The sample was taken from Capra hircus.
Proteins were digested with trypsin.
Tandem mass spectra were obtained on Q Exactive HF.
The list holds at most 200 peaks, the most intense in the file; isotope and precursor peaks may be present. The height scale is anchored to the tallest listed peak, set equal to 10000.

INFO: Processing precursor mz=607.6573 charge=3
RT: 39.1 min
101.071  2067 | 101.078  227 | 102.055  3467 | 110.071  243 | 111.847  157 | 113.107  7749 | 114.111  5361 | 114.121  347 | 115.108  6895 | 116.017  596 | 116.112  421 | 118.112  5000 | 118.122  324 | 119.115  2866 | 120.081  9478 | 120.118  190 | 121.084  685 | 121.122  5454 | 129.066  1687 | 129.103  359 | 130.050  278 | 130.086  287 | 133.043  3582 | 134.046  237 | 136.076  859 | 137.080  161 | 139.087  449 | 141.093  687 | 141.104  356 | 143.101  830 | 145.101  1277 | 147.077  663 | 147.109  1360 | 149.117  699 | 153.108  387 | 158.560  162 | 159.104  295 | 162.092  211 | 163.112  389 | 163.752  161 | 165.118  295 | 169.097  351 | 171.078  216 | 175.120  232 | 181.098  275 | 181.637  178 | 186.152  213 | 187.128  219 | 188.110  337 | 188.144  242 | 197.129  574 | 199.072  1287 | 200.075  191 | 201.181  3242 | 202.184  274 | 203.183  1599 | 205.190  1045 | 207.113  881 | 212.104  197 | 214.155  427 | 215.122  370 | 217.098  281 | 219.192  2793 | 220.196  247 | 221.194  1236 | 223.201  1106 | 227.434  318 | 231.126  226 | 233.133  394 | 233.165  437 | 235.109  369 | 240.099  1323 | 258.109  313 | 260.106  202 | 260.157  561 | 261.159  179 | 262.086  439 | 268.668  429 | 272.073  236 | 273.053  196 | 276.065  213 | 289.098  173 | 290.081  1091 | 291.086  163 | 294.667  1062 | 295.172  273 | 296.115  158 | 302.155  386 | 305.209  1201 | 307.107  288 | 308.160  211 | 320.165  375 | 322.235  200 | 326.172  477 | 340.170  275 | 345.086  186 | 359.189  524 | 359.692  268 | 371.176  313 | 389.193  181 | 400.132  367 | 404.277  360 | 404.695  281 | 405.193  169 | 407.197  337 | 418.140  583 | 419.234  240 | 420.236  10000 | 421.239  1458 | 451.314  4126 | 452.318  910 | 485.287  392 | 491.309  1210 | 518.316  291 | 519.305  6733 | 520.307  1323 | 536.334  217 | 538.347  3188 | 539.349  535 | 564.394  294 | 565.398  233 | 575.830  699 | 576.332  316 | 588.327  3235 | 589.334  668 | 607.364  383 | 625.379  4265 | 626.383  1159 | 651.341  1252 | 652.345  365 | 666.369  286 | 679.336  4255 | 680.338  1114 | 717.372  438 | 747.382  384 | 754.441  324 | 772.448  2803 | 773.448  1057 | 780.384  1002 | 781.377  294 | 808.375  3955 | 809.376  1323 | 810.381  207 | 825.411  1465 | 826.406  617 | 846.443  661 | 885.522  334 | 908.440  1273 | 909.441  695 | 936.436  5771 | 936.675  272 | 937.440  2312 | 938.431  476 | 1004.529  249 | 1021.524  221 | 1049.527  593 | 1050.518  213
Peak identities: 451.314 y(1) +K(itraq8), 538.347 y(2) +S, 625.379 y(3) +S, 772.448 y(4) +F, 885.522 y(5) +I, 420.236 b(1) +(itraq8)-D, 519.305 b(2) +V, 679.336 b(3) +C(cam), 808.375 b(4) +E, 936.436 b(5) +Q, 1049.527 b(6) +I, 607.364 y(3)-H2O, 754.441 y(4)-H2O, 491.309 a(2), 651.341 a(3), 780.384 a(4), 908.440 a(5), 1021.524 a(6), 233.165 int. IF-CO, 240.099 int. EQ-H2O, 258.109 int. EQ, 260.106 int. VC(cam), 261.159 int. IF, 262.086 int. C(cam)E-CO, 290.081 int. C(cam)E, 418.140 int. C(cam)EQ, 101.071 imm Q, 102.055 imm E, 133.043 imm C(cam), 305.209 whole tag, 113.107 reporter, 114.111 reporter, 114.121 reporter, 115.108 reporter, 116.112 reporter, 118.112 reporter, 118.122 reporter, 119.115 reporter, 120.118 reporter, 121.122 reporter, 134.046 imm C(cam)+i, 291.086 int. C(cam)E+i, 421.239 b(1)+i, 452.318 y(1)+i, 520.307 b(2)+i, 539.349 y(2)+i, 626.383 y(3)+i, 652.345 a(3)+i, 680.338 b(3)+i, 773.448 y(4)+i, 809.376 b(4)+i, 810.381 b(4)+2i, 909.441 a(5)+i, 937.440 b(5)+i
Leading candidate: (itraq8)-DVC(cam)EQIFSSK(itraq8), 0.99
Modifications: an iTRAQ 8-plex tag on the N-terminus, carbamidomethylation on C3 and an iTRAQ 8-plex tag on K10; Precursor mass error: -5.4 ppm; Matched intensity: 64%; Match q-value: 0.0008; Measured neutral mass: 1819.950 Da